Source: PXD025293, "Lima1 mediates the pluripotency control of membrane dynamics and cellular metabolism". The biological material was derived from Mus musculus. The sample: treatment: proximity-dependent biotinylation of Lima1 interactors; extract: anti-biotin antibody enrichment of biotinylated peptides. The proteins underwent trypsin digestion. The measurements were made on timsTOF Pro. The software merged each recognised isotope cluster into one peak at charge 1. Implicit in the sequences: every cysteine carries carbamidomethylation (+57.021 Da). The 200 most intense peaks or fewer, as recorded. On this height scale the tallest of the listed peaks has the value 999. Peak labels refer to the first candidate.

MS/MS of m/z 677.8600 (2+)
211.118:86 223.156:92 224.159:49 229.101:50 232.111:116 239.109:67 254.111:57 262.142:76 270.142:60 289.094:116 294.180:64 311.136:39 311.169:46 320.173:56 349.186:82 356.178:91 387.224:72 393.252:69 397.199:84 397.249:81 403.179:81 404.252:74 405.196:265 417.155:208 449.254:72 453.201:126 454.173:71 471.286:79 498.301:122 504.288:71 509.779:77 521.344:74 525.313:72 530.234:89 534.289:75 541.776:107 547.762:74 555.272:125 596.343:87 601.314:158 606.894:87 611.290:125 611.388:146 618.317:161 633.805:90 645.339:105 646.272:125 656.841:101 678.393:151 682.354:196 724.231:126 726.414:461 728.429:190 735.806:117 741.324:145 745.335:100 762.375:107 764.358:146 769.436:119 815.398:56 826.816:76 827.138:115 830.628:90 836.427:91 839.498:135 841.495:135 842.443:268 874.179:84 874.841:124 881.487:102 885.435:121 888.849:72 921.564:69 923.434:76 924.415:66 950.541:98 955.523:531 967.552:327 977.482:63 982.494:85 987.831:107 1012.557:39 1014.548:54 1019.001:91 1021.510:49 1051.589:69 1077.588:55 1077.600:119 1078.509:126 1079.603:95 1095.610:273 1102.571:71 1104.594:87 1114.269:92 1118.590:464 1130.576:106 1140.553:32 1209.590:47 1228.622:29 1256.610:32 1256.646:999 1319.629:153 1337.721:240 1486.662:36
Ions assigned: 397.25 [y3+ +HLK], 498.30 [y4+ +T], 611.39 [y5+ +L], 726.41 [y6+ +D], 839.50 [y7+ +L], 967.55 [y8+ +Q], 1095.61 [y9+ +Q], 950.54 [y8-NH3+], 1077.60 [y9-H2O+], 611.29 [b5-H2O+], 1078.51 [b9-NH3+], 232.11 [a2+]
Top candidate: VCQQLDLTHLK
Estimated confidence: 99%
Matched intensity: 17%
Backbone bonds with an ion: 7 of 10
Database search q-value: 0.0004
Protein: ATP-binding cassette sub-family E member 1 (Abce1, P61222)
Species: Mus musculus
Neutral mass: 1353.705 Da
Specificity: one end was not made by the enzyme